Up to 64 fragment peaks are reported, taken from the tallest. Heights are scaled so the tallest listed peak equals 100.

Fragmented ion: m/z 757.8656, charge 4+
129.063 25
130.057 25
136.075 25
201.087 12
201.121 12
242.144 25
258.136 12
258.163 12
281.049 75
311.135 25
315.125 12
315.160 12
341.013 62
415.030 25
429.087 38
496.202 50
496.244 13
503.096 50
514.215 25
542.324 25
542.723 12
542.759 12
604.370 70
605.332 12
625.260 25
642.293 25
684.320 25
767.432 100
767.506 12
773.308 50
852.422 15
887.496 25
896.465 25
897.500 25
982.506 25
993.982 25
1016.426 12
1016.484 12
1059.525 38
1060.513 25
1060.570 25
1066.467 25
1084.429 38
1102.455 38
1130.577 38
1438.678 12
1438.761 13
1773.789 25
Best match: EAQNAGDSLESILQGAQDAAYEYSGLLSK
P(correct): 90%
Other contenders: none in contention
PTMs: none; Elemental formula: C129H202N34O50; Monoisotopic mass: 3027.4309 Da; Mass error: +0.8 ppm; Bonds covered: 9 of 28; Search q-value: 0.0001; Order taken from the database: E1-A2, Q3-A5, G6-S8, L9-S11, I12-A19, S24-K29
Labelled peaks:
| m/z | ion |
|---|---|
| 136.075 | imm Y |
| 201.087 | b2 |
| 311.135 | b3-H2O |
| 514.215 | b5 |
| 604.370 | y6 |
| 767.432 | y7 |
| 773.308 | b8 |
| 896.465 | y8 |
| 1059.525 | y9 |
| 1102.455 | b11 |
| 1130.577 | y10 |
| 1438.678 | b14-H2O |

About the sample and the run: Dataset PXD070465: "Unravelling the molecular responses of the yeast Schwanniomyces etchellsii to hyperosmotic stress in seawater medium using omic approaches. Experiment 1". The proteins had been digested by trypsin. Acquisition instrument: TripleTOF 6600+.